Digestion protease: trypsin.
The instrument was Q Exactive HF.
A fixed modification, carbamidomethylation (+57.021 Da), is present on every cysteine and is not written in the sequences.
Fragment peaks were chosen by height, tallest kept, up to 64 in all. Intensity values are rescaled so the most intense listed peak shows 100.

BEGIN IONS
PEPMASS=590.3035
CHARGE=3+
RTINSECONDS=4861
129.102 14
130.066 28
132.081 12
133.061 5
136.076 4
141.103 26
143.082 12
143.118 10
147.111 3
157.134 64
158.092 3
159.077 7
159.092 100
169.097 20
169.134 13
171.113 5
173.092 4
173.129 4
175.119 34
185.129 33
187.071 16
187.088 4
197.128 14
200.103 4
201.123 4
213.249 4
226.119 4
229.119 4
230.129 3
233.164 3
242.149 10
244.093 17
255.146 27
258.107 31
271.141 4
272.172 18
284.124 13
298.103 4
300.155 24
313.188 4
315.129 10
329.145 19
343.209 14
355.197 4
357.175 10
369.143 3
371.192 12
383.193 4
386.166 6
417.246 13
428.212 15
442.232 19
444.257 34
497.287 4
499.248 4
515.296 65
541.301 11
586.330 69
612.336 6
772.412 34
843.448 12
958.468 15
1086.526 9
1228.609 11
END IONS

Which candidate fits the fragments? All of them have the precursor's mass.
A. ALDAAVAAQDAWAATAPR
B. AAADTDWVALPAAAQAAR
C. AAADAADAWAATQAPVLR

Answer A: ALDAAVAAQDAWAATAPR. The matched b and y ions number 17 for A, 3 for B and 3 for C.

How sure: 0.99
Labelled peaks: y1 +R 175.119 | y2 +P 272.172 | y3 +A 343.209 | y4 +T 444.257 | y5 +A 515.296 | y6 +A 586.330 | y7 +W 772.412 | y8 +A 843.448 | y9 +D 958.468 | y10 +Q 1086.526 | y12 +AA 1228.609 | b2 +AL 185.129 | b3 +D 300.155 | b4 +A 371.192 | b5 +A 442.232 | b6 +V 541.301 | b7 +A 612.336 | y1-NH3 158.092 | y2-NH3 255.146 | y5-H2O 497.287 | a2 157.134 | internal-AP-CO 141.103 | internal-AA 143.082 | internal-AV-CO 143.118 | internal-DA-CO 159.077 | internal-AP 169.097 | internal-AV 171.113 | internal-AT 173.092 | internal-DA 187.071 | internal-AQ 200.103 | internal-LD-CO 201.123 | internal-LD 229.119 | internal-AAV 242.149 | internal-QD 244.093 | internal-DAA 258.107 | internal-AAQ 271.141 | internal-AAVA 313.188 | internal-AQD 315.129 | internal-DAAV 357.175 | internal-AAQD 386.166 | immonium W 159.092